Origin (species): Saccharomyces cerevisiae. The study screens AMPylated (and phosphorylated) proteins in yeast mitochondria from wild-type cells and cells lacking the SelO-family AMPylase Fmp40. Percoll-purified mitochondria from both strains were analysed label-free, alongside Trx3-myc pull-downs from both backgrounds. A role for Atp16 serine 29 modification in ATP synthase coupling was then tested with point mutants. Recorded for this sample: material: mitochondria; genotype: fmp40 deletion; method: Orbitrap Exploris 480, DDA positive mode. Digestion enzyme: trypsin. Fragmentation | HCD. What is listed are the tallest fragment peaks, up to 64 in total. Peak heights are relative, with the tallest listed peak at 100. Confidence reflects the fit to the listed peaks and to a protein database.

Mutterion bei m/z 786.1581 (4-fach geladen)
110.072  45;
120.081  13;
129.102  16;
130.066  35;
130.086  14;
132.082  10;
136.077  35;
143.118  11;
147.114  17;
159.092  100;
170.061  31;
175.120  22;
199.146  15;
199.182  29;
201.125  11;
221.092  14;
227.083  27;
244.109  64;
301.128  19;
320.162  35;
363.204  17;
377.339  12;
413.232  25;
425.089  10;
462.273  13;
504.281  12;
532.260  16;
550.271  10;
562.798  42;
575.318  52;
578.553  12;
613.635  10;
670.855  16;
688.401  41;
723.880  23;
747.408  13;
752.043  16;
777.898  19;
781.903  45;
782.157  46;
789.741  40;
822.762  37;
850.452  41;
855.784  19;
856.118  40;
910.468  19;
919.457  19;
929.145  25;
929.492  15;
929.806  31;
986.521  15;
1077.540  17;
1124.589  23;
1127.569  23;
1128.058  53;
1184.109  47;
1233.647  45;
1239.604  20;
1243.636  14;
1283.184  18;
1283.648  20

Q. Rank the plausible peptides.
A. WGLGYVVLTTVDRDDLVDGGANHLAETVR [secure, 99%]

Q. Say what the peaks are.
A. 175.120 y1 | 504.281 y4 | 575.318 y5 | 688.401 y6 | 413.232 y7++ | 1124.589 y11 | 562.798 y11++ | 1239.604 y12 | 919.457 y17++ | 1127.569 y21++ | 752.043 y21+++ | 1184.109 y22++ | 789.741 y22+++ | 1233.647 y23++ | 822.762 y23+++ | 1283.184 y24++ | 855.784 y24+++ | 929.145 y26+++ | 244.109 b2 | 910.468 y17-H2O++ | 781.903 p-NH3++++ | 199.146 internal VV | 201.125 internal TV | 221.092 internal GY | 320.162 internal GYV | 110.072 H immonium | 136.077 Y immonium | 159.092 W immonium | 782.157 p-NH3++++ 13C | 856.118 y24+++ 13C

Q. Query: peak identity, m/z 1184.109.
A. It is y22++ at m/z 1184.109: the last 22 residues (LTTVDRDDLVDGGANHLAETVR), charge 2+.

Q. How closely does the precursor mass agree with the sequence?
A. Error +4.5 ppm vs. calculated m/z 786.1545.

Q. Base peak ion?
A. It is W immonium at m/z 159.092: the immonium ion of tryptophan.

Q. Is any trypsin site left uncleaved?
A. Missed sites: 1, after R13.